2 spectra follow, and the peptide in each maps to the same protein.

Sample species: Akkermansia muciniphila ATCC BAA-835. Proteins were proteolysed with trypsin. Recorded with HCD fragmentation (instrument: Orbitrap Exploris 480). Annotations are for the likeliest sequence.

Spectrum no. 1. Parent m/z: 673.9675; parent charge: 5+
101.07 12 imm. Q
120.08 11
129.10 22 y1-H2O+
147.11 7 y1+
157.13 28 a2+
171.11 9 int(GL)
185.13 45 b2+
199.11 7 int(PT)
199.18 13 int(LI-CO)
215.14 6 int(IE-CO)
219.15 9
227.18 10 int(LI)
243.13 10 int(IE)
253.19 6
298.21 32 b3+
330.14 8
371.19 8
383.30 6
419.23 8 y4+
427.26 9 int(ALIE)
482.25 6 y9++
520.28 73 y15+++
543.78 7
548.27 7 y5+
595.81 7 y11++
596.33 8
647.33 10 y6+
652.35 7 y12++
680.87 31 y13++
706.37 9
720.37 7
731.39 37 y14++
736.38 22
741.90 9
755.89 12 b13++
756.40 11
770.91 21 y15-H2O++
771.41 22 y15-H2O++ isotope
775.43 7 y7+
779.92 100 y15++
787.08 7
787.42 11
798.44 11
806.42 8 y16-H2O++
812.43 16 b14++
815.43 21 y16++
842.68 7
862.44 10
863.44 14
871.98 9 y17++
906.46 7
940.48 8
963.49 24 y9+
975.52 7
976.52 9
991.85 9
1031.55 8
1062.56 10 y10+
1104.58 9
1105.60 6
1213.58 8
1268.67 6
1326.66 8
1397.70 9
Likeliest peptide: IALIEYKDGEKSYILAPTGLQVGMKVESGQK
Probability: 99%
Alternative assignments: nothing close

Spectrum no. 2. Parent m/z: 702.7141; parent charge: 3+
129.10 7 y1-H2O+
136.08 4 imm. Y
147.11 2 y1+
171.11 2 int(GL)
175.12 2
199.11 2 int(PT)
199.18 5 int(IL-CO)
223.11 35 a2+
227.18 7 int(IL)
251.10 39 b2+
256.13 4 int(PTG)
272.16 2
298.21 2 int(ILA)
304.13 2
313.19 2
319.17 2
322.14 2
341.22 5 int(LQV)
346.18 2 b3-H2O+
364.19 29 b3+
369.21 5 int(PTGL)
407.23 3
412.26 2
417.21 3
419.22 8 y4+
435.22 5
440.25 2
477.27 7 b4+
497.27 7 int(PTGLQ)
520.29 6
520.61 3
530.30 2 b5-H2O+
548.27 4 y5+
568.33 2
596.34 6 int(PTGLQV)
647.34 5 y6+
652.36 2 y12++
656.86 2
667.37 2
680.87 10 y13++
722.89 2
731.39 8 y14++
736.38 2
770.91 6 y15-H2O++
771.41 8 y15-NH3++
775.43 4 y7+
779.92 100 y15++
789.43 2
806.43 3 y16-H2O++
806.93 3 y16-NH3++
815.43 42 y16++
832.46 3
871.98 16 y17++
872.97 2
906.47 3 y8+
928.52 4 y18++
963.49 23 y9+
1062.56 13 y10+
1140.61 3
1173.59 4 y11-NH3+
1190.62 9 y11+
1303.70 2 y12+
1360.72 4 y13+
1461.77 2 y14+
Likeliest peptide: SYILAPTGLQVGMKVESGQK
Probability: 99%
Alternative assignments: nothing close

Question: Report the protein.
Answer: Large ribosomal subunit protein uL2 (rplB, B2UMT7).

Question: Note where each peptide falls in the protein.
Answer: IALIEYKDGEKSYILAPTGLQVGMKVESGQK (91-121), SYILAPTGLQVGMKVESGQK (102-121).

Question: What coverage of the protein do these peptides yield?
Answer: 31 of 278 residues; coverage 11%.